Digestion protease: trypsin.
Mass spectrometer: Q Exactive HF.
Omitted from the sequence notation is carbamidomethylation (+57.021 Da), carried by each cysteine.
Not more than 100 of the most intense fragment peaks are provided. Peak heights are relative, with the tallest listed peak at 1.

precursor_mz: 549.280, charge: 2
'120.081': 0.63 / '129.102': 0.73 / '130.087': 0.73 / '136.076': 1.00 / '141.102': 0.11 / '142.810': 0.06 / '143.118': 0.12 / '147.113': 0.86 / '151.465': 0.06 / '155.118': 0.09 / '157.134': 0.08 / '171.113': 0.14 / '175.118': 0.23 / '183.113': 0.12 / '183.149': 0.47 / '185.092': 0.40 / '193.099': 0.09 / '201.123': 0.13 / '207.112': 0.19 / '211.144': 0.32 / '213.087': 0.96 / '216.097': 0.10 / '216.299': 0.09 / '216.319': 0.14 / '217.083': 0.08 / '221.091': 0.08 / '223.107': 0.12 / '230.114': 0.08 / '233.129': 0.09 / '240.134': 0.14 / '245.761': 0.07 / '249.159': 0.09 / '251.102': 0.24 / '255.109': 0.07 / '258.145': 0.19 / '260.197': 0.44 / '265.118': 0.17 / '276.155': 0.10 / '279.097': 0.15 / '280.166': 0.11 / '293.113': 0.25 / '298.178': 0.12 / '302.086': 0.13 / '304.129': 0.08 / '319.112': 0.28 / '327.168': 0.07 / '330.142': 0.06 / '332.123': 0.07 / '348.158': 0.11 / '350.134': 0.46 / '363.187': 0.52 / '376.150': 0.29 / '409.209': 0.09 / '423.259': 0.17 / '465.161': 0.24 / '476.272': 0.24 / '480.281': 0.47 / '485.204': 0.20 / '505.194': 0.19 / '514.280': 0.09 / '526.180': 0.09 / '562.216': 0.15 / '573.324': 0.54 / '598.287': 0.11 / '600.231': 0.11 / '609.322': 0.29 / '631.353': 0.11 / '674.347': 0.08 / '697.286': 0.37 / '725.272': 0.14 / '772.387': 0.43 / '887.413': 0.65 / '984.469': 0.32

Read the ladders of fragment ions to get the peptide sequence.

Precursor neutral mass is 1096.545 Da (m/z 549.280, charge state 2+).

Take water plus a proton (19.018) as the start and read the y series from the C-terminus:
y1 147.113: +128.095 = K
y2 260.197: +113.084 = L/I
y3 423.259: +163.062 = Y
y4 480.281: +57.022 = G
y5 609.322: +129.041 = E
y6 772.387: +163.065 = Y
y7 887.413: +115.026 = D
y8 984.469: +97.056 = P
MH+ minus the last y ion: 113.08 = L/I

Record: peptide IPDYEGYLK, matched; mass 1096.544 Da, calculated. The steps do not tell L from I, so the letters chosen there are not shown by the ladders.

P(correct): 0.99
Fragment annotation: 129.102 y1-H2O, 130.087 y1-NH3, 136.076 immonium Y, 147.113 y1, 183.149 a2, 211.144 b2, 260.197 y2, 298.178 a3, 332.123 int YEG-H2O, 350.134 int YEG, 376.150 int PDY, 423.259 y3, 465.161 int DYEG, 480.281 y4, 505.194 int PDYE, 562.216 int PDYEG, 609.322 y5, 725.272 int PDYEGY, 772.387 y6, 887.413 y7, 984.469 y8